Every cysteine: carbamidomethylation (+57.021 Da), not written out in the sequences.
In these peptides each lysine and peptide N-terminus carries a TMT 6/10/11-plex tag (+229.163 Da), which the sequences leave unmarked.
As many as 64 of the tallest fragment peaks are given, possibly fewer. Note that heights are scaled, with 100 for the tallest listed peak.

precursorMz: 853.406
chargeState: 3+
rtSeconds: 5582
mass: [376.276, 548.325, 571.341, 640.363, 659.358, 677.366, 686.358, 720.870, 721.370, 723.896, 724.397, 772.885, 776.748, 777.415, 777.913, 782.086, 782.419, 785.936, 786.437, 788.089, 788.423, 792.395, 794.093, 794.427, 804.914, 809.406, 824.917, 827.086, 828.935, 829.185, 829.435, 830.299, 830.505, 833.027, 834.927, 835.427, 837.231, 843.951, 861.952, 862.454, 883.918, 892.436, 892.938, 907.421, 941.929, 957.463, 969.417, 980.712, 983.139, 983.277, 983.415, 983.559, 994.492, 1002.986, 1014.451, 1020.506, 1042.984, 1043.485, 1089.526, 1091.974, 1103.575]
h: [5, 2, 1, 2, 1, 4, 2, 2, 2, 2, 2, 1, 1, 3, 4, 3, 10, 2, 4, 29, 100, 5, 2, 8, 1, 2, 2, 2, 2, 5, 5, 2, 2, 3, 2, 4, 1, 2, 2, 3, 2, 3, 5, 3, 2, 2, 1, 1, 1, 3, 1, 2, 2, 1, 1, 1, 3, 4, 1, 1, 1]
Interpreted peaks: 788.423: y(10)-98^2+, 792.395: y(5), 376.276: y(1), 892.938: b(11)-98^2+ M+1, 677.366: y(4), 1043.485: b(14)-98^2+ M+1, 777.913: b(9)-98^2+ M+1, 862.454: y(11)-98^2+ M+1, 892.436: b(11)-98^2+, 907.421: y(6), 1042.984: b(14)-98^2+, 777.415: b(9)-98^2+, 861.952: y(11)-98^2+, 640.363: b(4)-98, 686.358: b(7)^2+, 548.325: y(3), 724.397: y(9)-98^2+ M+1, 883.918: b(10)^2+, 723.896: y(9)-98^2+, 834.927: b(10)-98^2+, 721.370: b(8)-98^2+ M+1, 720.870: b(8)-98^2+, 1020.506: y(7), 1089.526: y(8)-98, 772.885: y(9)^2+, 1091.974: b(14)^2+, 571.341: b(3), 1014.451: b(6), 659.358: y(4)-18
Putative peptide: NINS(ph)FEKS(ph)IDDEGDK
ID confidence: firm, 99%
Chemical formula: C95[13C]12H173N22[15N]3O42P2 | Theoretical neutral mass: 2557.1959 Da | Share of listed intensity explained: 61% | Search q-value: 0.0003 | Source protein: Uncharacterized protein (PF3D7_1241200, Q8I517) | Location: 2092-2106 | Species: Plasmodium falciparum | Precursor neutral mass: 2557.196 Da | Order not shown by the fragments: N1-N3, S4-E6, G13-D14

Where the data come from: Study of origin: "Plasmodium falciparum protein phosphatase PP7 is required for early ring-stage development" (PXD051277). The sample comes from Plasmodium falciparum 3D7. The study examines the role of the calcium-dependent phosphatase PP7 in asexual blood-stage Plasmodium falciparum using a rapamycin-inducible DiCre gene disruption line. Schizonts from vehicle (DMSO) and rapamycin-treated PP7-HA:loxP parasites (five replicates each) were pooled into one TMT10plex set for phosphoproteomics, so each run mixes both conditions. Proteolysis was carried out with trypsin. How were the spectra acquired? On Orbitrap Eclipse, using CID.